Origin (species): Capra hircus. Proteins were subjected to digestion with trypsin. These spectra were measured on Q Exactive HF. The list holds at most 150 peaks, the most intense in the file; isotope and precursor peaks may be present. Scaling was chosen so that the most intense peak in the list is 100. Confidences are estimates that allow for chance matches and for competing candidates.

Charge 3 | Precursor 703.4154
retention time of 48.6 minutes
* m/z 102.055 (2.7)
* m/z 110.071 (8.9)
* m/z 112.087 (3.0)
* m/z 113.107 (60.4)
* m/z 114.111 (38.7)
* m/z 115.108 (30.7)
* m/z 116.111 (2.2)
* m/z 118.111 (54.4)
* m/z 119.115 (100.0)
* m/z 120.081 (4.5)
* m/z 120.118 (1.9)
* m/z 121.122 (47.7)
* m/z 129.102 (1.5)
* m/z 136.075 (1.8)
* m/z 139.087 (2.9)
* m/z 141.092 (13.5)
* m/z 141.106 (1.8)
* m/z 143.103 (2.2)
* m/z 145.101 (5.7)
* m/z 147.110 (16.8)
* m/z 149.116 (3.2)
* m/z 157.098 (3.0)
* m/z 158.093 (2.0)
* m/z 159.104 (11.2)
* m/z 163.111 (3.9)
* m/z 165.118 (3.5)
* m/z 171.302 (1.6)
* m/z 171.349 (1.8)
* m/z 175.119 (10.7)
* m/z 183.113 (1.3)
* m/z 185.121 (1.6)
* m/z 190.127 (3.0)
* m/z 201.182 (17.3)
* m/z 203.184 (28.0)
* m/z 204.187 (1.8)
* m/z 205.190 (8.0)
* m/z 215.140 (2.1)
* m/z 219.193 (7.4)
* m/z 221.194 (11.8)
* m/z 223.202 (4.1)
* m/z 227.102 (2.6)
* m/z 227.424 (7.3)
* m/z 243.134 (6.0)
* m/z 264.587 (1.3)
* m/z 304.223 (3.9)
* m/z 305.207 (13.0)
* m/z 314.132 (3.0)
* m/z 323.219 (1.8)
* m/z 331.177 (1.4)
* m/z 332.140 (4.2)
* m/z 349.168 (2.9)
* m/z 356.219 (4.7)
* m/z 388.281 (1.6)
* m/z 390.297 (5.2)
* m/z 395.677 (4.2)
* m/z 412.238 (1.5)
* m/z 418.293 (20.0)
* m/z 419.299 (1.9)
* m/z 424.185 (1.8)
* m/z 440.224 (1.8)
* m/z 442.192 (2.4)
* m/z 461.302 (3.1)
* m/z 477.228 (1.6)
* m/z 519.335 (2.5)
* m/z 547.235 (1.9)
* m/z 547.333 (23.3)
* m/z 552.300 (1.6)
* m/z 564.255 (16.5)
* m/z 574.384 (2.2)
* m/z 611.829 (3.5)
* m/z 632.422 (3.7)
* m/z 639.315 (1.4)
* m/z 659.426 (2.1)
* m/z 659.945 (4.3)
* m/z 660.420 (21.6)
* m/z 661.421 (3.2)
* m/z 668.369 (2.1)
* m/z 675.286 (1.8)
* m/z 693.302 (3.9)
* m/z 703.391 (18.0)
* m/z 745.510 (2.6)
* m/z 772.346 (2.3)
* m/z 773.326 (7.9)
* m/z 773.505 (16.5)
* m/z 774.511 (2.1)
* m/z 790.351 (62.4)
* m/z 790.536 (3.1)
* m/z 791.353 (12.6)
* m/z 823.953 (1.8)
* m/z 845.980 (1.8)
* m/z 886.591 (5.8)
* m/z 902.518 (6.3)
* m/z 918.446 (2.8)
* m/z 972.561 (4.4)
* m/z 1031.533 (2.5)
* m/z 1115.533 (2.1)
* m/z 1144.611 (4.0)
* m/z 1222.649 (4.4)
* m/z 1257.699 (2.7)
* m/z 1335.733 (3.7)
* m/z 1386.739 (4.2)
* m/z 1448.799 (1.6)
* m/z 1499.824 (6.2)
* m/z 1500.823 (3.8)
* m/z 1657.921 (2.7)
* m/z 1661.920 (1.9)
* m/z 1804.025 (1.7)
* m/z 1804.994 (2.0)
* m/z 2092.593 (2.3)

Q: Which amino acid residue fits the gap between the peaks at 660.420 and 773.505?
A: Peak-to-peak difference 113.085; matches leucine or isoleucine (L/I), residue mass 113.084.

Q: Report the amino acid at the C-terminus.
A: Arginine, symbol R.

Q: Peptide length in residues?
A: A total of 12 residues.

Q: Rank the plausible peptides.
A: [iTRAQ8plex]-IELLLK[iTRAQ8plex]PESQC[Propionamide]R
Est. probability: 90%
Alternatives: none found

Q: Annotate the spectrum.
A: y1 at 175.119; y2 at 349.168; y3 at 477.228; y4 at 564.255; y5 at 693.302; y6 at 790.351; y6(2+) at 395.677; y7 at 1222.649; y7(2+) at 611.829; y8 at 1335.733; y8(2+) at 668.369; y9 at 1448.799; y11(2+) at 845.980; b1 at 418.293; b2 at 547.333; b3 at 660.420; b4 at 773.505; b5 at 886.591; b6(2+) at 659.945; y1-17 at 158.093; y2-17 at 332.140; y4-17 at 547.235; y5-18 at 675.286; y6-18 at 772.346; y6-17 at 773.326; a1 at 390.297; a2 at 519.335; a3 at 632.422; a4 at 745.510; internal EL-28 at 215.140; internal PE at 227.102; internal EL at 243.134; internal PES at 314.132; internal ELL at 356.219; internal PESQ at 442.192; immonium E at 102.055; immonium R-17 at 112.087; reporter ion at 113.107; reporter ion at 114.111; reporter ion at 115.108; reporter ion at 116.111; reporter ion at 118.111; reporter ion at 119.115; reporter ion at 120.118; reporter ion at 121.122; b1 13C at 419.299; b3 13C at 661.421; b4 13C at 774.511; y6 13C at 791.353

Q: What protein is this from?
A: Bifunctional phosphoribosylaminoimidazole carboxylase/phosphoribosylaminoimidazole succinocarboxamide synthetase (LOC102182773, A0A452EBG6), residues 256 to 267; the same sequence is also encoded elsewhere (other genes: 1).

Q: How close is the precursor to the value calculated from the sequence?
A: m/z (calc) = 703.4168; error = -1.9 ppm.